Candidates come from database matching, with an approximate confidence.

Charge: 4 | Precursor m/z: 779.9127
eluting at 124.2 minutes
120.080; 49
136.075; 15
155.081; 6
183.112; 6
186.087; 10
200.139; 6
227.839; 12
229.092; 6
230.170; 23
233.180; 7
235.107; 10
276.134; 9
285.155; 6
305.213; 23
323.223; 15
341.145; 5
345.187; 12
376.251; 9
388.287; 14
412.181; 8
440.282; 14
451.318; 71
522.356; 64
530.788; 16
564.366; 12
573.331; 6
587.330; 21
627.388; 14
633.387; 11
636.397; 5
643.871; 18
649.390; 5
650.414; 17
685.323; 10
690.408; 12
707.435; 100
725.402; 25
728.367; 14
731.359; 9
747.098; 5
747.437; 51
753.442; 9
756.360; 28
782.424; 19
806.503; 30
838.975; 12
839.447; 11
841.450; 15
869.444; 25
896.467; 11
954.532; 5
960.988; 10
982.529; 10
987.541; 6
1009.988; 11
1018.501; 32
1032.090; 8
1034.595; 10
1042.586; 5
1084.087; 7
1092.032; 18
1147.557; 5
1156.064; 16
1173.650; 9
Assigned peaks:
- 120.080: imm(F)
- 136.075: imm(Y)
- 186.087: internal-NA
- 229.092: internal-NN
- 276.134: internal-FQ
- 285.155: internal-QVG
- 305.213: cleaved tag
- 341.145: internal-PEN
- 412.181: internal-PENA
- 451.318: y1
- 522.356: y2
- 530.788: b7++
- 587.330: b8++
- 633.387: y3-NH3
- 643.871: b9++
- 649.390: b3
- 650.414: y3
- 690.408: y4-NH3
- 707.435: y4
- 725.402: b10++
- 782.424: b11++
- 806.503: y5
- 839.447: b12++
- 896.467: b13++
- 960.988: b14++
- 1009.988: b15-NH3++
- 1018.501: b15++
- 1092.032: b16++
- 1147.557: b17-NH3++
- 1156.064: b17++
- 1173.650: b8
Rank 1: [TMTpro]-TSRPENAIIYNNNEDFQVGQAK[TMTpro], probability 99%
PTMs: a TMTpro tag on the N-terminus and a TMTpro tag on K22
Formula: C123[13C]14H216N34[15N]4O44
Calculated mass: 3115.6184 Da
Error: +1.1 ppm
Share of listed intensity explained: 62%
Backbone bonds with an ion: 16 of 21
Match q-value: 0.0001
From protein: Transketolase (TKT, P29401)
Order taken from the database: T1-R3, P4-A7

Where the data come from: Taxon: Homo sapiens. Sample details: method: TMTpro 18-plex, Orbitrap HCD MS2. Digest: trypsin. The fragments were produced by HCD.